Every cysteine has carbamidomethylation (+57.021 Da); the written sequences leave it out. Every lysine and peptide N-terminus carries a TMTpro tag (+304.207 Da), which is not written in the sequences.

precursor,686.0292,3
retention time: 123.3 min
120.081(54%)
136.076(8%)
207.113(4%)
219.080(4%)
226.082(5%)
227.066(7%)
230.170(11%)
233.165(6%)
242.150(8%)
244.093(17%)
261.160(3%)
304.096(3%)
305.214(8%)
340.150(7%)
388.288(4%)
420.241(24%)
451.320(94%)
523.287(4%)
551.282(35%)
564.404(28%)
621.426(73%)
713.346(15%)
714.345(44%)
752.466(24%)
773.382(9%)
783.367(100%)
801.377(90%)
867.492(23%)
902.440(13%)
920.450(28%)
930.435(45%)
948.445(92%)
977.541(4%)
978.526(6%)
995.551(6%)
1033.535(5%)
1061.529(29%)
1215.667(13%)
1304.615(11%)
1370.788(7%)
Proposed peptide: DMYSFLQDMGLK 99%
Calculated monoisotopic mass: 2055.0666 Da
Error: -0.4 ppm
Intensity explained: 91%
Backbone bonds with an ion: 11 of 11
Source protein: Alpha-2-macroglobulin (A2M, Q7SIH1)
Location: 667-678
Assignments: 120.081 [immonium F], 136.076 [immonium Y], 233.165 [internal-FL-CO], 242.150 [internal-LQ], 244.093 [internal-QD], 261.160 [internal-FL], 304.096 [internal-DMG], 305.214 [cleaved tag], 420.241 [b(1)], 451.320 [y(1)], 523.287 [a(2)], 551.282 [b(2)], 564.404 [y(2)], 621.426 [y(3)], 714.345 [b(3)], 752.466 [y(4)], 773.382 [a(4)], 783.367 [b(4)-H2O], 801.377 [b(4)], 867.492 [y(5)], 920.450 [a(5)], 930.435 [b(5)-H2O], 948.445 [b(5)], 977.541 [y(6)-H2O], 978.526 [y(6)-NH3], 995.551 [y(6)], 1033.535 [a(6)], 1061.529 [b(6)], 1304.615 [b(8)]

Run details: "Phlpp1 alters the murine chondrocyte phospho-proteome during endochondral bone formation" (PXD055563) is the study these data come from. Sampled organism(s): Mus musculus. Recorded for this sample: material: chondrocytes; extract: total protein (unenriched); fraction: 05. Enzyme used for proteolysis: trypsin. The measurements were made on Orbitrap Fusion Lumos.